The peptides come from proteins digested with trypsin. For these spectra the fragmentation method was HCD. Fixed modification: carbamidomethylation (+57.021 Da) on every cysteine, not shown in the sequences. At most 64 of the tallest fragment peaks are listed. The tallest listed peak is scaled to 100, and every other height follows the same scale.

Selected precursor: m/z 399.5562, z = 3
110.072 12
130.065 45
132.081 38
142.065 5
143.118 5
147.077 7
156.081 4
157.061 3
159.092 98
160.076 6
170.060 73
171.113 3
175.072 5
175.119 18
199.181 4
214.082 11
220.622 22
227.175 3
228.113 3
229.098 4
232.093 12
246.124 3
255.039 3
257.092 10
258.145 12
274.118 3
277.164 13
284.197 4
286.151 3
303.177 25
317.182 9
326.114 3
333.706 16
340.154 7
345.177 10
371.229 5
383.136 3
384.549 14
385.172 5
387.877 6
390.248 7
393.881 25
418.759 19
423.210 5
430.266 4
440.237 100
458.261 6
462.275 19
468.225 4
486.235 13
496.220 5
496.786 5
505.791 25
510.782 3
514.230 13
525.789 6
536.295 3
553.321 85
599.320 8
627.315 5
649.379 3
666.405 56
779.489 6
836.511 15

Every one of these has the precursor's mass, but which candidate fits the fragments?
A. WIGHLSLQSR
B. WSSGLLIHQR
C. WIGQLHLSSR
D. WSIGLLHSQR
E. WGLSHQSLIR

Answer: B, WSSGLLIHQR. Series b and y, matched ions: 2 for A, 15 for B, 4 for C, 5 for D and 2 for E.

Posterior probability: 99%
Annotated peaks:
110.072 imm. H
143.118 int(GL-CO)
147.077 int(SS-CO)
157.061 int(SS-H2O)
159.092 imm. W
171.113 int(GL)
175.072 int(SS)
175.119 y1
199.181 int(LL-CO)
214.082 int(SSG-H2O)
220.622 y3(2+)
227.175 int(LL)
232.093 int(SSG)
246.124 a2
258.145 int(SGL)
274.118 b2
277.164 y4(2+)
284.197 int(GLL)
286.151 y2-NH3
303.177 y2
333.706 y5(2+)
345.177 int(SSGL)
371.229 int(SGLL)
390.248 y6(2+)
393.881 precursor-NH3(3+)
418.759 y7(2+)
423.210 y3-NH3
440.237 y3
462.275 y8(2+)
496.786 y9-H2O(2+)
505.791 y9(2+)
536.295 y4-NH3
553.321 y4
649.379 y5-NH3
666.405 y5
779.489 y6
836.511 y7